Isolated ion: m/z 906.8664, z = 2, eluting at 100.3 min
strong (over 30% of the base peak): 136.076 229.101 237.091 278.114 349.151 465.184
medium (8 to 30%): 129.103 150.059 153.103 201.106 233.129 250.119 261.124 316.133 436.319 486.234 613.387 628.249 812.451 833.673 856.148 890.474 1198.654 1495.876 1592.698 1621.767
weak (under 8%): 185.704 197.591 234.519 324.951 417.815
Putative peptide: NYAYPYSYYYPMSM 90%
Modified residues: none; Chemical formula: C87H109N15O24S2; Precursor error: -1.6 ppm; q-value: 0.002; Protein match: Leukocyte receptor cluster member 8 (LENG8, Q96PV6); Species: Homo sapiens
Interpreted peaks: y4 at 465.184; b3 at 349.151; b2 at 278.114; internal PM at 229.101; Imm-Y at 136.076; y2 at 237.091; internal PMS at 316.133; internal PM-CO at 201.106; internal YP at 261.124; y5 at 628.249; internal YP-CO at 233.129; a2 at 250.119; y1 at 150.059

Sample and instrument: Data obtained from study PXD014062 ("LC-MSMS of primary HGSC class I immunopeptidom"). The sample was taken from Homo sapiens. Conditions of this sample: material: ovarian tumor tissue; clinical group: high-grade serous ovarian carcinoma; extract: MHC class I immunoprecipitated peptides (W6/32). Take into account that no protease digestion was applied to these peptides. Which instrument? Q Exactive HF.